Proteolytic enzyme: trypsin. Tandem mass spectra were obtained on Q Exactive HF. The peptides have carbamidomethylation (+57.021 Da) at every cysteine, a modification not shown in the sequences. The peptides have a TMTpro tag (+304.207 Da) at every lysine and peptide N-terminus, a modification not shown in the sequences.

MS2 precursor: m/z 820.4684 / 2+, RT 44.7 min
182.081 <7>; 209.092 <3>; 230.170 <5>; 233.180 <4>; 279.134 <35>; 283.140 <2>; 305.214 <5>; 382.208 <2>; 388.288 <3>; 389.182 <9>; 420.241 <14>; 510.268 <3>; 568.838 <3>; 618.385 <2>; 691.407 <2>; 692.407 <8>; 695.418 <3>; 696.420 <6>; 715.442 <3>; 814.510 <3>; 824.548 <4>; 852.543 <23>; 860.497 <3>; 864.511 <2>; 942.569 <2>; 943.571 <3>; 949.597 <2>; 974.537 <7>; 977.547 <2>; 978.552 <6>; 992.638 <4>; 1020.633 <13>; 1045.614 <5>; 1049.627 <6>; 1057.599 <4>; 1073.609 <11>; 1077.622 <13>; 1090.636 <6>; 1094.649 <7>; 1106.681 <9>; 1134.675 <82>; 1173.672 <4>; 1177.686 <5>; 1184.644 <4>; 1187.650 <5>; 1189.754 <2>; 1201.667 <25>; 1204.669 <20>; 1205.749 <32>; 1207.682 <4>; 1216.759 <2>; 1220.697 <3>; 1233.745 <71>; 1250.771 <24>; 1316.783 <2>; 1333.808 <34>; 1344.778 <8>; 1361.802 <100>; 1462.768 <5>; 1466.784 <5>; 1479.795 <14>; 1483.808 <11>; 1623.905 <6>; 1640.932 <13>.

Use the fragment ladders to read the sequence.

The precursor ion (m/z 820.4684, charge 2+) has a neutral mass of 1638.922 Da.

Reading from the C-terminal end, the y series starts at water plus a proton (19.018):
y1 182.081: +163.063 = Y
y2 279.134: +97.053 = P
y 1220.697: +941.563 = a stretch of undetermined residues
Beyond the last y ion, up to the whole peptide (MH+): 419.23 = D with the terminal +304.21

b series, N-terminal end first, starting from the mass of a proton (1.007):
b1 420.241: +419.234 = D with the terminal +304.21
b2 852.543: +432.302 = K(+304.21)
b3 949.597: +97.054 = P
b4 1020.633: +71.036 = A
b5 1134.675: +114.042 = N
b6 1233.745: +99.070 = V
b7 1361.802: +128.057 = Q
From: last b ion; to: whole peptide (MH+ - H2O); difference: 260.12 = a mass that would fit L/I + M(+15.99), or P + Y

The match is the peptide DKPANVQPY. Its calculated mass is 1638.923 Da.

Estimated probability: 99%
Identified fragments: 182.081 -> y1, 279.134 -> y2, 1220.697 -> y8, 420.241 -> b1, 852.543 -> b2, 949.597 -> b3, 1020.633 -> b4, 1134.675 -> b5, 1233.745 -> b6, 1361.802 -> b7, 389.182 -> y3-H2O, 1344.778 -> b7-NH3, 824.548 -> a2, 992.638 -> a4, 1106.681 -> a5, 1205.749 -> a6, 1333.808 -> a7, 283.140 -> int. PAN, 382.208 -> int. PANV, 510.268 -> int. PANVQ, 715.442 -> int. KPAN, 305.214 -> whole tag